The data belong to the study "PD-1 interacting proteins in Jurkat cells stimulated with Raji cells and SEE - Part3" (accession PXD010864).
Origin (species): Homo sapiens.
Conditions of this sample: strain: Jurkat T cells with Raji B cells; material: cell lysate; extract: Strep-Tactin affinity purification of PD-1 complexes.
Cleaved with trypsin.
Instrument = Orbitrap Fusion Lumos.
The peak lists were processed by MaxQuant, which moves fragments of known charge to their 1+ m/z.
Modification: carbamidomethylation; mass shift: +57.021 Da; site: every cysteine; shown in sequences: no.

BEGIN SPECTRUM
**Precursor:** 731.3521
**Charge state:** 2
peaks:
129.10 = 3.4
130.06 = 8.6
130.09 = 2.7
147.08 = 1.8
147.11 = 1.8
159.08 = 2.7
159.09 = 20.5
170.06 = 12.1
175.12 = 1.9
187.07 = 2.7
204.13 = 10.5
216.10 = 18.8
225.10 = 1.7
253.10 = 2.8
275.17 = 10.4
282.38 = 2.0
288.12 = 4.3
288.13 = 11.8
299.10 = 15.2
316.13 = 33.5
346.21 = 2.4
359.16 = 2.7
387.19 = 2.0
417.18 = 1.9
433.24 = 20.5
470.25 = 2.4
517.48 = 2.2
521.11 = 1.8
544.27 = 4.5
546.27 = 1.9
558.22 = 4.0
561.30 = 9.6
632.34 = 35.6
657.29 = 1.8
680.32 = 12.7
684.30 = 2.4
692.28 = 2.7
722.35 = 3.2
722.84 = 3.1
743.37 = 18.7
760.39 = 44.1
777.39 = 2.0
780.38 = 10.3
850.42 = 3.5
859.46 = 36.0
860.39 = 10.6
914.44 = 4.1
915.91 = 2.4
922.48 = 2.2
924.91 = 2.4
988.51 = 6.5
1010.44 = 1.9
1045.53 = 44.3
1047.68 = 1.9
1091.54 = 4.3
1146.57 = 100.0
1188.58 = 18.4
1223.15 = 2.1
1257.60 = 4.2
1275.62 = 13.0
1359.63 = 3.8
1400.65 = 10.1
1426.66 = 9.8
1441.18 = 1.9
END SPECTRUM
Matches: unknown
Precursor neutral mass: 1460.690 Da